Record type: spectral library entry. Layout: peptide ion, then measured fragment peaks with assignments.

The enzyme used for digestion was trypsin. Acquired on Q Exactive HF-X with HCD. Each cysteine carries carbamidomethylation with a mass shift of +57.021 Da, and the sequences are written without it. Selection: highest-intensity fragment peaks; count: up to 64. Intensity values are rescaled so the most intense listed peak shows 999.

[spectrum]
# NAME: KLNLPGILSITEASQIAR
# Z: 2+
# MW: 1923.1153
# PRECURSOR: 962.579
106.945 ... 44
106.949 ... 35
107.005 ... 58
120.083 ... 57
123.620 ... 27
129.104 ... 114
131.072 ... 28
133.088 ... 353
150.115 ... 74
161.754 ... 44
175.122 ... 78 <y1>
177.114 ... 98
183.152 ... 35 <internal LP-CO>
197.168 ... 74
200.142 ... 41 <internal LN-CO>
211.147 ... 28 <internal LP>
228.137 ... 95 <internal LN>
268.169 ... 36 <internal LPG>
294.185 ... 41
300.947 ... 85
311.213 ... 74
339.207 ... 57 <b3-NH3>
341.225 ... 70 <internal LNL>
354.293 ... 35
356.196 ... 29
356.239 ... 56 <b3>
424.300 ... 75
441.326 ... 249 <a4>
451.308 ... 71 <b4-H2O>
452.295 ... 171 <b4-NH3>
469.320 ... 401 <b4>
470.265 ... 32
470.768 ... 49
474.276 ... 29
556.811 ... 71
566.373 ... 26 <b5>
574.339 ... 32 <y5>
645.376 ... 54 <y6>
708.489 ... 38 <a7>
728.424 ... 119 <y14++>
729.404 ... 34
736.485 ... 105 <b7>
774.423 ... 27 <y7>
784.966 ... 28 <y15++>
810.961 ... 27
849.570 ... 74 <b8>
875.469 ... 104 <y8>
936.603 ... 27 <b9>
952.512 ... 28
953.577 ... 61 <precursor-H2O++>
954.074 ... 112 <precursor-NH3++>
954.563 ... 72
988.559 ... 53 <y9>
1037.043 ... 34
1075.587 ... 183 <y10>
1093.622 ... 55
1111.612 ... 355
1112.615 ... 574
1188.673 ... 215 <y11>
1301.758 ... 40 <y12>
1358.772 ... 67 <y13>
1455.836 ... 999 <y14>
1568.911 ... 64 <y15>
1682.970 ... 47 <y16>
Probability: 99%

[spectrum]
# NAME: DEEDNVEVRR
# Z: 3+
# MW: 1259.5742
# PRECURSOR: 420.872
102.057 ... 150 <imm. E>
110.073 ... 41
129.104 ... 360
130.051 ... 26
130.088 ... 77
136.064 ... 30
141.068 ... 35
147.115 ... 159
157.063 ... 33
169.063 ... 52
169.136 ... 25
175.122 ... 119 <y1>
181.063 ... 237
185.058 ... 53
199.073 ... 119
201.090 ... 27
215.650 ... 66 <y3++>
216.137 ... 65
217.085 ... 583 <a2>
227.072 ... 23 <b2-H2O>
240.137 ... 120
241.086 ... 30
245.080 ... 206 <b2>
268.132 ... 34
278.156 ... 81
280.173 ... 71 <y4++>
299.914 ... 38
300.930 ... 196
314.196 ... 26 <y2-NH3>
329.708 ... 75 <y5++>
349.196 ... 116
359.162 ... 34
360.825 ... 71
369.702 ... 30
370.719 ... 26
378.221 ... 38
385.858 ... 39
386.731 ... 442 <y6++>
403.027 ... 24
409.192 ... 45
413.269 ... 35 <y3-NH3>
418.563 ... 56
426.730 ... 26
430.294 ... 41 <y3>
435.735 ... 35 <y7-NH3++>
444.244 ... 484 <y7++>
446.192 ... 55
454.219 ... 67
460.227 ... 65
478.239 ... 106
488.728 ... 62
497.735 ... 93
499.761 ... 192 <y8-H2O++>
508.766 ... 999 <y8++>
532.271 ... 25
542.314 ... 73 <y4-NH3>
549.276 ... 47
555.278 ... 33
564.281 ... 92 <y9-H2O++>
573.284 ... 63 <y9++>
713.317 ... 156
714.339 ... 33
779.332 ... 84
Probability: 99%

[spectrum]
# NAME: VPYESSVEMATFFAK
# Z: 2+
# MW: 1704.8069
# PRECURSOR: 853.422
120.083 ... 230 <imm. F>
129.104 ... 145 <y1-H2O>
136.078 ... 999 <imm. Y>
147.079 ... 119
147.115 ... 227 <y1>
169.136 ... 243 <a2>
189.090 ... 360
197.131 ... 305 <b2>
207.116 ... 147
214.121 ... 105
217.085 ... 821
218.153 ... 151 <y2>
233.132 ... 310
235.111 ... 284
242.153 ... 137
260.164 ... 136
260.200 ... 150
261.127 ... 263
278.117 ... 148
293.117 ... 106
318.185 ... 108
365.224 ... 164 <y3>
380.150 ... 775
387.157 ... 106
390.171 ... 274 <internal PYE>
391.207 ... 137
433.177 ... 126
448.223 ... 146
451.188 ... 443
460.318 ... 110
489.242 ... 132 <b4>
512.296 ... 95 <y4>
550.273 ... 118
567.301 ... 109
578.268 ... 111
595.296 ... 158
602.396 ... 96
613.346 ... 113 <y5>
683.407 ... 131
684.387 ... 115 <y6>
803.881 ... 368 <y14++>
815.422 ... 135 <y7>
843.544 ... 122
868.501 ... 119
933.022 ... 243
933.524 ... 317
942.613 ... 105
944.465 ... 223 <y8>
988.543 ... 287
997.057 ... 139
997.554 ... 255
1013.651 ... 111
1043.538 ... 114 <y9>
1053.598 ... 187
1054.096 ... 288
1089.118 ... 96
1089.614 ... 173
1100.579 ... 107
1130.569 ... 175 <y10>
1207.730 ... 95
1217.604 ... 321 <y11>
1346.647 ... 239 <y12>
1365.800 ... 164
1509.715 ... 219 <y13>
Probability: 99%

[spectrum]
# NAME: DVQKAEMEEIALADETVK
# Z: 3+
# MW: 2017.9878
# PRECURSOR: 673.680
101.073 ... 103 <imm. Q>
102.057 ... 357 <imm. E>
104.055 ... 120 <imm. M>
120.083 ... 90
129.104 ... 225 <y1-H2O>
130.088 ... 77 <y1-NH3>
133.063 ... 117
147.115 ... 165 <y1>
157.136 ... 223 <internal IA-CO>
173.131 ... 146 <internal TV-CO>
175.121 ... 79
183.152 ... 285
185.131 ... 205 <internal IA>
187.110 ... 463 <a2>
191.121 ... 65
201.126 ... 88 <internal TV>
211.147 ... 261
215.106 ... 260 <b2>
215.141 ... 79 <internal EI-CO>
227.069 ... 66
243.137 ... 68 <internal EI>
244.096 ... 253
246.185 ... 117 <y2>
259.096 ... 98 <internal EE>
343.165 ... 118 <b3>
347.233 ... 158 <y3>
358.214 ... 178
361.203 ... 317
388.220 ... 61 <y7++>
390.137 ... 72 <internal EME>
399.157 ... 86
417.166 ... 64 <internal ADET>
458.270 ... 61 <y4-H2O>
466.220 ... 100 <b8++>
476.282 ... 181 <y4>
530.742 ... 199 <b9++>
542.304 ... 79 <b5>
587.283 ... 68 <b10++>
589.271 ... 69
591.309 ... 338 <y5>
616.299 ... 166
616.802 ... 378
631.313 ... 77
662.345 ... 999 <y6>
671.345 ... 210 <b6>
717.332 ... 68
718.318 ... 184
744.398 ... 67
775.430 ... 832 <y7>
802.388 ... 136 <b7>
846.477 ... 896
873.443 ... 78
902.466 ... 72
931.431 ... 208 <b8>
959.556 ... 157 <y9>
1021.454 ... 227
1022.456 ... 241
1042.466 ... 98 <b9-H2O>
1060.475 ... 768 <b9>
1088.606 ... 67 <y10>
1134.540 ... 80
1135.542 ... 122
1232.599 ... 65
1244.601 ... 88 <b11>
Probability: 99%